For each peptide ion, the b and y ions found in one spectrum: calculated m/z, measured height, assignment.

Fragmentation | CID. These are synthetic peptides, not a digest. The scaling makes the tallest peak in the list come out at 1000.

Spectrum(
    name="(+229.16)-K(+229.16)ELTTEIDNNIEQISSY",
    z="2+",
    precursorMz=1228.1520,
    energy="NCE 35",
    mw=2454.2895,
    mass=[587.428, 694.906, 716.471, 751.927, 808.948, 829.555, 865.490, 930.012, 930.602, 994.041, 1031.650, 1050.583, 1067.500, 1094.099, 1137.615, 1160.693, 1273.777, 1388.804, 1502.847, 1616.890, 1729.974, 1859.016, 1987.075],
    RelativeIntensity=[30, 160, 50, 70, 270, 50, 190, 290, 240, 1000, 40, 510, 20, 80, 60, 130, 110, 260, 50, 60, 90, 60, 10],
    annotation=["b1", "b8^2+", "b2", "b9^2+", "b10^2+", "b3", "b11^2+", "b12^2+", "b4", "b13^2+", "b5", "b14^2+", "y9", "b15^2+", "b16^2+", "b6", "b7", "b8", "b9", "b10", "b11", "b12", "b13"]
)

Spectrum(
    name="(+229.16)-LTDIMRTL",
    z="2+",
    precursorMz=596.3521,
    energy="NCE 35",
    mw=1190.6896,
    mass=[233.150, 343.254, 389.251, 444.302, 480.281, 520.291, 530.805, 559.329, 633.375, 672.413, 748.402, 803.453, 849.450],
    RelativeIntensity=[20, 100, 20, 40, 380, 70, 290, 1000, 800, 150, 40, 110, 140],
    annotation=["y2", "b1", "y3", "b2", "b6^2+", "y4", "b7^2+", "b3", "y5", "b4", "y6", "b5", "y7"]
)

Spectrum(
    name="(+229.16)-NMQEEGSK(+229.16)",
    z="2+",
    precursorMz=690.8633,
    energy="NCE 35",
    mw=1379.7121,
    mass=[344.213, 376.276, 389.711, 463.308, 475.254, 519.260, 520.329, 603.312, 649.372, 732.355, 778.414, 861.397, 906.473, 918.419, 1005.451, 1037.513],
    RelativeIntensity=[500, 531, 31, 125, 406, 125, 1000, 594, 594, 594, 469, 688, 250, 125, 250, 469],
    annotation=["b1", "y1", "y5^2+", "y2", "b2", "y7^2+", "y3", "b3", "y4", "b4", "y5", "b5", "y6", "b6", "b7", "y7"]
)

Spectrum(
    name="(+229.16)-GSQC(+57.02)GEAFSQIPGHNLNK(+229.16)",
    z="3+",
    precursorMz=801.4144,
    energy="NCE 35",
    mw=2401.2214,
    mass=[376.276, 427.756, 456.267, 490.319, 502.282, 504.793, 561.335, 603.403, 662.313, 668.880, 717.446, 719.334, 742.415, 777.933, 843.399, 848.377, 854.505, 870.965, 900.420, 911.526, 919.414, 956.962, 1008.579, 1013.984, 1015.010, 1066.483, 1121.663, 1153.515, 1281.573, 1336.753, 1394.657, 1548.731],
    RelativeIntensity=[50, 100, 20, 150, 60, 610, 90, 140, 70, 40, 220, 40, 30, 30, 70, 180, 60, 10, 70, 70, 340, 20, 1000, 20, 10, 120, 40, 50, 150, 10, 310, 10],
    annotation=["y1", "y5^2+", "y6^2+", "y2", "b3", "y7^2+", "y8^2+", "y3", "b4", "y10^2+", "y4", "b5", "y11^2+", "y12^2+", "b14^2+", "b6", "y5", "y14^2+", "b15^2+", "y6", "b7", "b16^2+", "y7", "b17^2+", "y16^2+", "b8", "y8", "b9", "b10", "y10", "b11", "b13"]
)

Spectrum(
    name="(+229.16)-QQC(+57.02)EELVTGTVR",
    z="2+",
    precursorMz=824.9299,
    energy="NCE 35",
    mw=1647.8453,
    mass=[274.187, 316.690, 358.229, 375.235, 432.257, 486.287, 502.275, 533.304, 582.290, 632.373, 646.318, 745.457, 775.361, 874.499, 904.403, 1003.542, 1017.487, 1116.556, 1163.573, 1217.603, 1274.625, 1291.631, 1375.672, 1474.741],
    RelativeIntensity=[40, 30, 460, 100, 130, 270, 10, 280, 30, 180, 270, 700, 480, 580, 890, 340, 690, 1000, 440, 280, 350, 640, 120, 290],
    annotation=["y2", "y6^2+", "b1", "y3", "y4", "b2", "y9^2+", "y5", "y10^2+", "y6", "b3", "y7", "b4", "y8", "b5", "y9", "b6", "b7", "y10", "b8", "b9", "y11", "b10", "b11"]
)

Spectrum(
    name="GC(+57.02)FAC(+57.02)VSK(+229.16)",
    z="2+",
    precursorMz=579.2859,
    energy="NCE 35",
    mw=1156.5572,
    mass=[218.059, 361.707, 365.128, 376.276, 397.226, 436.165, 463.308, 470.760, 550.775, 562.376, 596.196, 695.264, 722.407, 782.296, 793.444, 940.512],
    RelativeIntensity=[40, 30, 90, 360, 20, 170, 1000, 190, 140, 460, 130, 510, 390, 150, 210, 70],
    annotation=["b2", "y4^2+", "b3", "y1", "y5^2+", "b4", "y2", "y6^2+", "y7^2+", "y3", "b5", "b6", "y4", "b7", "y5", "y6"]
)